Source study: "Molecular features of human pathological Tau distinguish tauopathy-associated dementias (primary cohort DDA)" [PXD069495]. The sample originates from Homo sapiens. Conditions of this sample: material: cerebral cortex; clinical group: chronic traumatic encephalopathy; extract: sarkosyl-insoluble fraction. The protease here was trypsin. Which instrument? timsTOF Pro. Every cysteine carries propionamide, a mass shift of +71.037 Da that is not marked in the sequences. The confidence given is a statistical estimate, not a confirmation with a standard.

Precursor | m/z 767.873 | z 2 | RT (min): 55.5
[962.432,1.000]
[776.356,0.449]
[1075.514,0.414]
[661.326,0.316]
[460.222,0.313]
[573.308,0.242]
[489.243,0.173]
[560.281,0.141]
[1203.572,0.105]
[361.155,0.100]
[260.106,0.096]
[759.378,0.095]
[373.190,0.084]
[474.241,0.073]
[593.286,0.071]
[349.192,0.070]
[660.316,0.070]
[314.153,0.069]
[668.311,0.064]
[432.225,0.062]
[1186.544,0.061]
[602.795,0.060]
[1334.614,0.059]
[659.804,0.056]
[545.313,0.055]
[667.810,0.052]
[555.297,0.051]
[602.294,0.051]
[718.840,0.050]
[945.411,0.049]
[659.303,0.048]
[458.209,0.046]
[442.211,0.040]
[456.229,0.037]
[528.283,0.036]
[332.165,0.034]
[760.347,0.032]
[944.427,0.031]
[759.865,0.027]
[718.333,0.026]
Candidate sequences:
- VTMQIWDTAGQER: firm
Modifications: none | Calculated mass: 1533.7246 Da | Explained intensity: 92% | Backbone bonds with an ion: 10 of 12 | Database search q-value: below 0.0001 | Precursor neutral mass: 1533.731 Da | Peptide ends: one end was not made by the enzyme
Annotation: 962.432 = y8, 776.356 = y7, 1075.514 = y9, 661.326 = y6, 460.222 = b4, 573.308 = b5, 489.243 = y4, 560.281 = y5, 1203.572 = y10, 361.155 = internal TMQ, 260.106 = internal MQ, 759.378 = b6, 373.190 = internal MQI, 474.241 = internal TMQI, 593.286 = y10-18^2, 314.153 = b3-18, 668.311 = y11^2 iso1, 432.225 = y3, 1186.544 = y10-17, 602.795 = y10^2 iso1, 1334.614 = y11, 659.804 = y11-17^2 iso1, 545.313 = a5, 667.810 = y11^2, 555.297 = b5-18, 602.294 = y10^2, 945.411 = y8-17, 659.303 = y11-17^2, 442.211 = b4-18, 332.165 = b3, 944.427 = y8-18, 718.333 = y12^2